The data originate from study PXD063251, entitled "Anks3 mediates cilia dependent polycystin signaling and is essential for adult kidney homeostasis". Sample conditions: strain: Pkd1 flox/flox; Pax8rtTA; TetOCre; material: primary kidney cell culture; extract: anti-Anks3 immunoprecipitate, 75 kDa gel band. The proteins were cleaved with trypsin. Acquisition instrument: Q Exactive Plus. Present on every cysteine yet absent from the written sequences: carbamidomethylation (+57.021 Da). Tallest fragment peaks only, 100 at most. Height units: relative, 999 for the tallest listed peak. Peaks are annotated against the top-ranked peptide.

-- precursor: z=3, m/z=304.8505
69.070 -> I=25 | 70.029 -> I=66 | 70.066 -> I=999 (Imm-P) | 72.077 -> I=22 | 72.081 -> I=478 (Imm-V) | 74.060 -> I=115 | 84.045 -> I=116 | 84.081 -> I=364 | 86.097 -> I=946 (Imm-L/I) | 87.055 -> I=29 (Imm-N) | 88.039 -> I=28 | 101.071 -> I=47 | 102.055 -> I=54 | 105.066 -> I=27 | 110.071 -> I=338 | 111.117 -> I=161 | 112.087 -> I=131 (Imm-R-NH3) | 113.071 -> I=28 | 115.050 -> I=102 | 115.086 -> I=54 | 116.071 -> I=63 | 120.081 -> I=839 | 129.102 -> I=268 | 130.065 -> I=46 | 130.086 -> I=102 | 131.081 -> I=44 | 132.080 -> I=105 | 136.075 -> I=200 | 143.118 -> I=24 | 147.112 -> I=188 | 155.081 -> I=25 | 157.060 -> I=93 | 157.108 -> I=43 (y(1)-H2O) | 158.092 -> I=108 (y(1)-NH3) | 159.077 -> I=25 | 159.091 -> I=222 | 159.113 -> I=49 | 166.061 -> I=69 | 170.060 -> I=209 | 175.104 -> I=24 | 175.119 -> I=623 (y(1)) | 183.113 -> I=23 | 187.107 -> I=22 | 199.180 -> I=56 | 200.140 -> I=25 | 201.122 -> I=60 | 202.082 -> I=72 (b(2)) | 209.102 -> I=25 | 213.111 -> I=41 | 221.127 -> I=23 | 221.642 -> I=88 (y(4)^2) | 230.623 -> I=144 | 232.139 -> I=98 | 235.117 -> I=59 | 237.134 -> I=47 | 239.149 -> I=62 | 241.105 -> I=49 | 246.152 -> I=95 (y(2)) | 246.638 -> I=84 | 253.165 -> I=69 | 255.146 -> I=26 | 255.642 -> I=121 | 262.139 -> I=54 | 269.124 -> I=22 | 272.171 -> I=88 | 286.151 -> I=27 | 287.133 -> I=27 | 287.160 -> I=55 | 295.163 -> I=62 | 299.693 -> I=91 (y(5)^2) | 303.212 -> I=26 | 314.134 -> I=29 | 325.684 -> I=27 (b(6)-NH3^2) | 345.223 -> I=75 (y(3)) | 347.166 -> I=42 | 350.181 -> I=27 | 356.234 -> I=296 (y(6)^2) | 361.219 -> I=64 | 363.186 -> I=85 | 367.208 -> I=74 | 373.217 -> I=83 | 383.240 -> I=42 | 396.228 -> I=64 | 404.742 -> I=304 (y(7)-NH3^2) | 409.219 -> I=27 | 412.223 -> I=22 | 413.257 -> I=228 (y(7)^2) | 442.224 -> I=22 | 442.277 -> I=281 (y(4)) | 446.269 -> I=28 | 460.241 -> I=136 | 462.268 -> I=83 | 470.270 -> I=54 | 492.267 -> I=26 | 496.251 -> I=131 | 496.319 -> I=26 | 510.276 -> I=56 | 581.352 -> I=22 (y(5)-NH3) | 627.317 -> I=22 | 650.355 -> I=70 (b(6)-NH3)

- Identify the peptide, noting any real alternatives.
  1) SNLRPVAR	near certain

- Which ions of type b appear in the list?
  b2.